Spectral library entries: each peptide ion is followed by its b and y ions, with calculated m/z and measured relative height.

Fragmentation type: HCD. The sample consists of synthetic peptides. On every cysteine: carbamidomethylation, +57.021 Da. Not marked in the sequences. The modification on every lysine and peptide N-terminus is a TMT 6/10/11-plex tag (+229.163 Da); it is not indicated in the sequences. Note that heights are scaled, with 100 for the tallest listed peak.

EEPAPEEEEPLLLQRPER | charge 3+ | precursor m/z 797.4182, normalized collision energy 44
175.119|41.0 (y1)
279.161|1.0 (y4++)
304.162|2.0 (y2)
359.213|59.0 (b1)
399.733|1.0 (y6++)
401.214|27.0 (y3)
456.275|2.0 (y7++)
488.255|82.0 (b2)
512.817|1.0 (y8++)
557.315|2.0 (y4)
561.343|13.0 (y9++)
585.308|34.0 (b3)
625.864|2.0 (y10++)
656.345|100.0 (b4)
685.374|2.0 (y5)
753.398|1.0 (b5)
754.907|2.0 (y12++)
798.458|3.0 (y6)
867.955|3.0 (y14++)
882.441|17.0 (b6)
911.542|2.0 (y7)
952.000|2.0 (y16++)
1011.483|9.0 (b7)
1024.626|1.0 (y8)
1121.679|4.0 (y9)
1140.526|5.0 (b8)
1269.568|4.0 (b9)

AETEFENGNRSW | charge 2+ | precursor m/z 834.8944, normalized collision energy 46
205.097|13.0 (y1)
292.129|9.0 (y2)
301.207|47.0 (b1)
430.250|58.0 (b2)
448.230|5.0 (y3)
619.295|7.0 (y5)
660.340|100.0 (b4)
733.338|17.0 (y6)
807.409|28.0 (b5)
862.380|3.0 (y7)
936.451|21.0 (b6)
1009.449|9.0 (y8)
1050.494|6.0 (b7)
1107.516|3.0 (b8)
1138.491|3.0 (y9)
1239.539|6.0 (y10)
1368.582|3.0 (y11)

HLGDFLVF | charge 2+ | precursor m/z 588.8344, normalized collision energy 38
166.086|15.0 (y1)
265.155|13.0 (y2)
326.684|100.0 (b4++)
367.229|20.0 (b1)
400.219|45.0 (b5++)
456.761|4.0 (b6++)
480.313|10.0 (b2)
537.335|4.0 (b3)
652.362|77.0 (b4)
799.430|56.0 (b5)
912.514|19.0 (b6)

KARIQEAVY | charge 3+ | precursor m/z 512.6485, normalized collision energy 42
182.081|26.0 (y1)
281.150|3.0 (y2)
294.218|2.0 (b1++)
329.736|2.0 (b2++)
407.787|8.0 (b3++)
464.329|13.0 (b4++)
528.358|17.0 (b5++)
587.428|2.0 (b1)
592.879|100.0 (b6++)
628.398|23.0 (b7++)
677.932|1.0 (b8++)
1184.752|3.0 (b6)